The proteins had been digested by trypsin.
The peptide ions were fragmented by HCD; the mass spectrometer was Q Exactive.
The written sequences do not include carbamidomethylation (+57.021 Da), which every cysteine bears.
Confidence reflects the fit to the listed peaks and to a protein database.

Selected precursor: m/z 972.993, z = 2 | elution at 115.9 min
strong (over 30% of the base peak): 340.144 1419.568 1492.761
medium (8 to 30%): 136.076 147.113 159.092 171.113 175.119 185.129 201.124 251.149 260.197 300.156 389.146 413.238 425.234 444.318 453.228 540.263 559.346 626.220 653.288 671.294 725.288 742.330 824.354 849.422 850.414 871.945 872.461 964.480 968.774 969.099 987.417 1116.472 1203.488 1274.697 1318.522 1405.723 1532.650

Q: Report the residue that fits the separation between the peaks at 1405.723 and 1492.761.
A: Observed difference: 87.038. Matching residue: serine (S). Residue mass: 87.032.

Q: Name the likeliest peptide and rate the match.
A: MAHLSMATTEEAIDALIK
Assignment confidence: 0.99

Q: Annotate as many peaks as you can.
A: 147.113 = y1, 185.129 = int AI, 201.124 = int LS, 251.149 = int HL, 260.197 = y2, 300.156 = int AID, 340.144 = b3, 413.238 = int IDAL, 425.234 = a4, 444.318 = y4, 453.228 = b4, 540.263 = b5, 559.346 = y5, 653.288 = b6-H2O, 671.294 = b6, 742.330 = b7, 871.945 = y16++, 964.480 = p-NH3++, 1274.697 = y12, 1405.723 = y13, 1492.761 = y14